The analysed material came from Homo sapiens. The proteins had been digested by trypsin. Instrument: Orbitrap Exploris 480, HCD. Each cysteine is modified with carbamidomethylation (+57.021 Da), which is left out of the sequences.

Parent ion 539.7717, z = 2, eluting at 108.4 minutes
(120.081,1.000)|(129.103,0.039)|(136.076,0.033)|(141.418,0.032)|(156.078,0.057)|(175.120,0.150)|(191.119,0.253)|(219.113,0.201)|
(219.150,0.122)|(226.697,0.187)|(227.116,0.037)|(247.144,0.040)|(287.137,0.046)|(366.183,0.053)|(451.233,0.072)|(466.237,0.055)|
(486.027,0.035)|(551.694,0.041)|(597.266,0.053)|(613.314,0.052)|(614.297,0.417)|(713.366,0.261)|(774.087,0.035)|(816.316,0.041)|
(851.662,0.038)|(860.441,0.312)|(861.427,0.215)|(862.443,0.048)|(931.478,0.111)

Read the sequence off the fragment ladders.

For the precursor at m/z 539.7717 in charge state 2+, the neutral mass is 1077.529 Da.

Start at 19.018 (water plus a proton) and follow the y series from the C-terminus:
y1 175.120: +156.102 = R
y3 451.233: +276.113 = tentatively E + F, order unknown
y4 614.297: +163.064 = Y
y5 713.366: +99.069 = V
y6 860.441: +147.075 = F
y7 931.478: +71.037 = A
Delta mass, final y ion to intact peptide (MH+): 147.06 = F

With a proton (1.007) as the starting point, the b ladder from the N-terminus reads:
b2 219.113: +218.106 = tentatively A + F, order unknown
b3 366.183: +147.070 = F

What the steps support is FAFVY<gap 276.113>R; they leave the rest open.

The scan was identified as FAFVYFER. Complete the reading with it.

276.113: FE, 276.111 by calculation
Total: 1077.528 Da calculated, 1077.529 Da from the precursor.

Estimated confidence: 99%
Ion assignments: 175.12 y1 | 451.23 y3 | 614.30 y4 | 713.37 y5 | 860.44 y6 | 931.48 y7 | 466.24 y7++ | 219.11 b2 | 366.18 b3 | 287.14 y2-NH3 | 597.27 y4-NH3 | 191.12 a2 | 219.15 FV-CO internal | 247.14 FV internal | 120.08 immonium F | 136.08 immonium Y